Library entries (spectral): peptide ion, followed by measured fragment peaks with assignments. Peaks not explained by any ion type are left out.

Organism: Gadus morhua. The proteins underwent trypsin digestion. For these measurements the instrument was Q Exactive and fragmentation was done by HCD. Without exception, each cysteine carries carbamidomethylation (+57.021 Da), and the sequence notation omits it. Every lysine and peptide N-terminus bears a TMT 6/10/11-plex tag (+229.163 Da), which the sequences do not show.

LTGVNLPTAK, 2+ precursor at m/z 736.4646
[
230.170: 100 [intact tag]
315.259: 18 [a1]
343.254: 28 [b1]
376.275: 36 [y1]
444.302: 12 [b2]
447.313: 13 [y2]
501.323: 18 [b3]
548.361: 6 [y3]
572.397: 12 [a4]
600.391: 19 [b4]
627.403: 3 [y4-H2O]
645.413: 74 [y4]
686.440: 6 [a5]
714.433: 44 [b5]
727.459: 4 [p-H2O²⁺]
727.954: 10 [p-NH3²⁺]
758.497: 12 [y5]
799.524: 11 [a6]
827.519: 33 [b6]
872.540: 13 [y6]
1028.630: 9 [y8]
1129.678: 14 [y9]
]
Certainty: very high, 99%

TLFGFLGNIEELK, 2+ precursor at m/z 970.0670
[
120.081: 19 [F immonium]
230.170: 100 [intact tag]
303.222: 16 [a1]
331.217: 50 [b1]
376.275: 56 [y1]
416.306: 12 [a2]
426.290: 5 [b2-H2O]
444.301: 47 [b2]
489.359: 32 [y2]
563.374: 14 [a3]
591.369: 30 [b3]
600.390: 6 [y3-H2O]
618.401: 22 [y3]
648.391: 31 [b4]
729.434: 5 [y4-H2O]
747.444: 20 [y4]
767.464: 22 [a5]
795.459: 36 [b5]
860.527: 13 [y5]
908.543: 17 [b6]
961.060: 6 [p-H2O²⁺]
965.563: 11 [b7]
974.571: 6 [y6]
1031.592: 33 [y7]
1079.604: 20 [b8]
1144.674: 14 [y8]
1192.693: 10 [b9]
1291.743: 6 [y9]
1321.731: 9 [b10]
1348.764: 19 [y10]
1450.775: 9 [b11]
1495.830: 14 [y11]
1608.919: 5 [y12]
]
Certainty: very high, 99%

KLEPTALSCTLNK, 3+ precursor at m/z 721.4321
[
133.043: 6 [C(cam) immonium]
230.170: 100 [intact tag]
350.760: 7 [b2²⁺]
376.276: 48 [y1]
415.281: 48 [b3²⁺]
463.808: 11 [b4²⁺]
490.319: 52 [y2]
505.326: 8 [b5-H2O²⁺]
514.332: 36 [b5²⁺]
540.846: 8 [b6-H2O²⁺]
549.850: 74 [b6²⁺]
587.428: 11 [b1]
603.403: 29 [y3]
606.392: 38 [b7²⁺]
640.904: 9 [b8-H2O²⁺]
649.909: 16 [b8²⁺]
700.514: 7 [b2]
704.452: 28 [y4]
715.429: 6 [p-H2O³⁺]
801.561: 6 [a3]
829.556: 27 [b3]
864.481: 24 [y5]
951.514: 38 [y6]
1027.659: 7 [b5]
1064.598: 9 [y7]
1098.693: 12 [b6]
1211.775: 6 [b7]
]
Certainty: very high, 99%

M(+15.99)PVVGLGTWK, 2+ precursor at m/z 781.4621
[
159.091: 4 [W immonium]
230.170: 72 [intact tag]
353.217: 3 [int. PVVG]
376.275: 29 [y1]
377.205: 17 [b1]
509.328: 12 [b3-CH4SO]
562.355: 12 [y2]
573.326: 3 [b3]
608.396: 11 [b4-CH4SO]
663.401: 6 [y3]
665.416: 7 [b5-CH4SO]
672.396: 3 [b4]
720.423: 22 [y4]
749.462: 100 [p-CH4SO²⁺]
778.502: 5 [b6-CH4SO]
833.507: 6 [y5]
835.523: 3 [b7-CH4SO]
890.529: 28 [y6]
936.572: 4 [b8-CH4SO]
989.597: 13 [y7]
1185.717: 30 [y9]
]
Certainty: very high, 99%

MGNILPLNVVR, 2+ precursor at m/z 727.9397
[
175.119: 34 [y1]
230.170: 100 [intact tag]
333.215: 10 [a1]
361.210: 10 [b1]
532.274: 27 [b3]
617.363: 11 [a4]
645.358: 34 [b4]
680.406: 8 [y6-NH3]
697.434: 20 [y6]
719.425: 9 [p-NH3²⁺]
758.442: 50 [b5]
810.518: 13 [y7]
1082.623: 11 [b8]
1094.666: 19 [y10]
]
Certainty: very high, 99%